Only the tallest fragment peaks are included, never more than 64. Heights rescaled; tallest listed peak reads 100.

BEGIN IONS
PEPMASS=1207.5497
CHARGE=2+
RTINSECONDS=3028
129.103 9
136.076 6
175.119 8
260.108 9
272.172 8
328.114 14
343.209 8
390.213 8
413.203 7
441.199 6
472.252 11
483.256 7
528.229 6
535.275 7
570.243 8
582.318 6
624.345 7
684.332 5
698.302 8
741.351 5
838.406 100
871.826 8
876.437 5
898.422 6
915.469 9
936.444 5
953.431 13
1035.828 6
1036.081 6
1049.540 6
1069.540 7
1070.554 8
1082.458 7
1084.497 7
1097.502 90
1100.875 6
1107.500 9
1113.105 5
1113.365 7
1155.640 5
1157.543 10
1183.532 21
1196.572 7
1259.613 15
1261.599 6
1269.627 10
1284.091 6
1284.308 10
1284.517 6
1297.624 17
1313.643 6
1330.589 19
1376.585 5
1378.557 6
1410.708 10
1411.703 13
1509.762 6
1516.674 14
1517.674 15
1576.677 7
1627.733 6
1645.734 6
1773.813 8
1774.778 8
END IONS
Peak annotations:
175.119,y1
272.172,y2
328.114,PDD internal
343.209,y3
413.203,b4
441.199,PDDI internal
472.252,y4
528.229,b5
570.243,PDDIE internal
684.332,y6
698.302,PDDIEQ internal
741.351,y7
838.406,y8
898.422,b8
953.431,y9
1084.497,b9
1183.532,y11
1330.589,y12
1516.674,y13
1517.674,y13 13C
1576.677,b13
Best match: LSPDDIEQWFTEDPGPDEAPR
Assignment confidence: 0.99
Modifications: none
Chemical formula: C106H152N26O39
Cleavages seen: 13 of 20
Observed mass: 2413.085 Da

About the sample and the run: Material from Homo sapiens was analysed. Fragment ions were generated by HCD.